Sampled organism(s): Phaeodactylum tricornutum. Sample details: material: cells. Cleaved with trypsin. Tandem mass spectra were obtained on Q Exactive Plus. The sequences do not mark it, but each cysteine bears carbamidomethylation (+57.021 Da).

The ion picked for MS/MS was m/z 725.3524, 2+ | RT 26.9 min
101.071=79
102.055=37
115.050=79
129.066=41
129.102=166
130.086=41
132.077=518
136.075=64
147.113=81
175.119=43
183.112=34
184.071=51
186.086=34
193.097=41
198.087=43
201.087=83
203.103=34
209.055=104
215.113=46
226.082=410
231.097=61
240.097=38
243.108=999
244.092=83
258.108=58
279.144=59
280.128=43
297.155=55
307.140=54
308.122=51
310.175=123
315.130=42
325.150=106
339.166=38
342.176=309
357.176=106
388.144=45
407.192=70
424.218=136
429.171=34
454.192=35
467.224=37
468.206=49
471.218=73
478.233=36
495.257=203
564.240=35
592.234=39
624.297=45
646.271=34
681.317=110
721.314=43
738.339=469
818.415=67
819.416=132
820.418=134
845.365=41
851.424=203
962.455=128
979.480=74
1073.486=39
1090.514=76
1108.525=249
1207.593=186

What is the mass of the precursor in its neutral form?
From (m/z − 1.00728) × 2 we get 1448.690 Da.

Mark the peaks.
101.071 [imm(Q)], 102.055 [imm(E)], 115.050 [internal GG], 129.102 [y1-H2O], 130.086 [y1-NH3], 136.075 [imm(Y)], 147.113 [y1], 186.086 [internal AN], 201.087 [internal EA], 215.113 [a2], 226.082 [b2-NH3], 240.097 [internal EQ-H2O], 243.108 [b2], 244.092 [internal GGE], 258.108 [internal EQ], 310.175 [y2], 315.130 [internal EAN], 325.150 [b3-NH3], 339.166 [internal QVE-H2O], 342.176 [b3], 357.176 [internal QVE], 407.192 [y3-NH3], 424.218 [y3], 454.192 [b4-NH3], 471.218 [b4], 478.233 [y4-NH3], 495.257 [y4], 624.297 [y5], 681.317 [y6], 721.314 [y7-NH3], 738.339 [y7], 851.424 [y8], 962.455 [y9-NH3], 979.480 [y9], 1090.514 [y10-H2O], 1108.525 [y10], 1207.593 [y11]

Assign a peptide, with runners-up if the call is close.
- NQVEQLGGEANYK, very high, 99%

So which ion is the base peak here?
The identity of the m/z 243.108 peak is b2: the first 2 residues (NQ), charge 1+.

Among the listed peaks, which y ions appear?
y1, y2, y3, y4, y5, y6, y7, y8, y9, y10 and y11.